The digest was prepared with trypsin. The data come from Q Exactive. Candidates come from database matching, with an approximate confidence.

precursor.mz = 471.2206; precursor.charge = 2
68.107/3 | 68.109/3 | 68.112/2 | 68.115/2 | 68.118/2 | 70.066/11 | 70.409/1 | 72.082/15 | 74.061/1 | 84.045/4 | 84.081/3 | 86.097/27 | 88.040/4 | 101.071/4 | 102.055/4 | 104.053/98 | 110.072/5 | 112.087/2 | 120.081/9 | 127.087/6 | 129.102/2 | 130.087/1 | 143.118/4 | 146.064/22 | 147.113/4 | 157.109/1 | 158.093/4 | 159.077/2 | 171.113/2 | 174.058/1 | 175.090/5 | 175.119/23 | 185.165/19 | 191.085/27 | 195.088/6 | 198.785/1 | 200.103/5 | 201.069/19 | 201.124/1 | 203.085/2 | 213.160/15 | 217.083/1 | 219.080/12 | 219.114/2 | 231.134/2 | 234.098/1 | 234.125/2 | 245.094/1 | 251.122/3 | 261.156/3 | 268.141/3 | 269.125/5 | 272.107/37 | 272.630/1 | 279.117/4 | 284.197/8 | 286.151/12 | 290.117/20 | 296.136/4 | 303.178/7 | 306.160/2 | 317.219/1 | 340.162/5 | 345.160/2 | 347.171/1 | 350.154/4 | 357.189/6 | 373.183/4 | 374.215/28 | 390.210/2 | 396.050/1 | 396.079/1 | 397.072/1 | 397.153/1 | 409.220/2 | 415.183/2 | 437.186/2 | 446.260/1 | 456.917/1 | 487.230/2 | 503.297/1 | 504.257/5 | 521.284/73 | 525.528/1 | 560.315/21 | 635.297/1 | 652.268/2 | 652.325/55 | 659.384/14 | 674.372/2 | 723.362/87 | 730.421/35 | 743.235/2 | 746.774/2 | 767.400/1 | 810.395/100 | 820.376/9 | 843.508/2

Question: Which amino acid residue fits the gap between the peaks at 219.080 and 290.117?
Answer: The gap equals 71.037 and corresponds to alanine (A), which has a residue mass of 71.037.

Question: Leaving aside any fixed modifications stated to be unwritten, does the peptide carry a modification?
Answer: No, nothing to report.

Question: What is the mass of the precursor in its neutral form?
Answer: Take the m/z, subtract 1.00728, multiply what remains by 2, and you get 940.427 Da.

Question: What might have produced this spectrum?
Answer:
  MSAMFAQR | 0.99

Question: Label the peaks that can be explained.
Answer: 175.119 is y1+; 303.178 is y2+; 374.215 is y3+; 521.284 is y4+; 652.325 is y5+; 723.362 is y6+; 810.395 is y7+; 219.080 is b2+; 290.117 is b3+; 157.109 is y1-H2O+; 158.093 is y1-NH3+; 286.151 is y2-NH3+; 357.189 is y3-NH3+; 504.257 is y4-NH3+; 635.297 is y5-NH3+; 201.069 is b2-H2O+; 272.107 is b3-H2O+; 191.085 is a2+; 159.077 is int SA; 175.090 is int AM-CO; 200.103 is int AQ; 203.085 is int AM; 219.114 is int FA; 251.122 is int MF-CO; 279.117 is int MF; 347.171 is int FAQ; 350.154 is int AMF; 437.186 is int SAMF; 84.045 is Imm-Q-NH3; 101.071 is Imm-Q; 104.053 is Imm-M; 112.087 is Imm-R-NH3; 120.081 is Imm-F
Probably mixed in: HGTLSDEDIEGIK/3 at m/z 471.90, with 147.113 is y1+; 195.088 is b2+; 296.136 is b3+; 317.219 is y3+; 409.220 is b4+; 446.260 is y4+; 674.372 is y6+